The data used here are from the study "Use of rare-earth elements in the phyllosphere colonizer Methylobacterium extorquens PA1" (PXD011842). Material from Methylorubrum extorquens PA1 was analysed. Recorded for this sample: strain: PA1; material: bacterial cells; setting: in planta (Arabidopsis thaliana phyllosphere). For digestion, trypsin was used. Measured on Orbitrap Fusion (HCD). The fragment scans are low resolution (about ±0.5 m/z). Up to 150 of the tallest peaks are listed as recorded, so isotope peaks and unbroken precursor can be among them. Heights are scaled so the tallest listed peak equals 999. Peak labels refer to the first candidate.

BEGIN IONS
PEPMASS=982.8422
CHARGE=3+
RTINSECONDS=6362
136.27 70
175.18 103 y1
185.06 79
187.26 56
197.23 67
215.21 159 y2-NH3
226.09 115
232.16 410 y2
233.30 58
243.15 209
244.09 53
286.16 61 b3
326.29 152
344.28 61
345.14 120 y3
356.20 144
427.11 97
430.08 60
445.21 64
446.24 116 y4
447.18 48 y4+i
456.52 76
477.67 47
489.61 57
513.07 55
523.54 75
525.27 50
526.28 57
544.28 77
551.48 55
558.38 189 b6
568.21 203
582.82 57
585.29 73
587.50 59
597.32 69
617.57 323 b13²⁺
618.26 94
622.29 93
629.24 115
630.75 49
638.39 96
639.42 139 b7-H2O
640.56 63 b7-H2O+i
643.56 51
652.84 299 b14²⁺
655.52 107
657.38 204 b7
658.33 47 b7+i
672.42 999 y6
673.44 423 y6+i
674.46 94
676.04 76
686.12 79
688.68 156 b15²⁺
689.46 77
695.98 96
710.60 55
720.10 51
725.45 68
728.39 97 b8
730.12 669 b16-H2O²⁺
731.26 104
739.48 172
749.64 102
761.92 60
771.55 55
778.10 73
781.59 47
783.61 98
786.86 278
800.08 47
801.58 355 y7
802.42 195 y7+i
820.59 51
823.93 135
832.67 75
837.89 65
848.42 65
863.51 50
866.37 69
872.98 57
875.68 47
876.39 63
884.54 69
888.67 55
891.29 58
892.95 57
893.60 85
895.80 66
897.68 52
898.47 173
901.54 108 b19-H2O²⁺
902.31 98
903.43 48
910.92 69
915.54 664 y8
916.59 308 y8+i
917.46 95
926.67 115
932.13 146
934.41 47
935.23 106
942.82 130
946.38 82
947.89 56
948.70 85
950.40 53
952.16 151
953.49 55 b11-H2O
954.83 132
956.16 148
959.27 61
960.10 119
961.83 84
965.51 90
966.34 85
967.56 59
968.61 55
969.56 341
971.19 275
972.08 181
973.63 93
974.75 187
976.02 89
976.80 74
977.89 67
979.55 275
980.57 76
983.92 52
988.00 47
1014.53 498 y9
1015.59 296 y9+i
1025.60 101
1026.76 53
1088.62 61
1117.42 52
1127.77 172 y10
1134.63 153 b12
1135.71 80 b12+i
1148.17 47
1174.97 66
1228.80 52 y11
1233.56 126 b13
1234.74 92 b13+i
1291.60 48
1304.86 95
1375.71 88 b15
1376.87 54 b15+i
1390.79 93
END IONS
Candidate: ALTGSQVAGDAYVAATLETLVNEPETLGR
Est. probability: 99%
Modified residues: none
Formula: C127H208N34O46
Monoisotopic mass: 2945.4982 Da
Mass error: +2.2 ppm
Explained intensity: 43%
Bond coverage: 18 of 28
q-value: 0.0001
Protein match: Regulatory protein PhyR (phyR, A0A1S1P885)
Observed mass: 2945.505 Da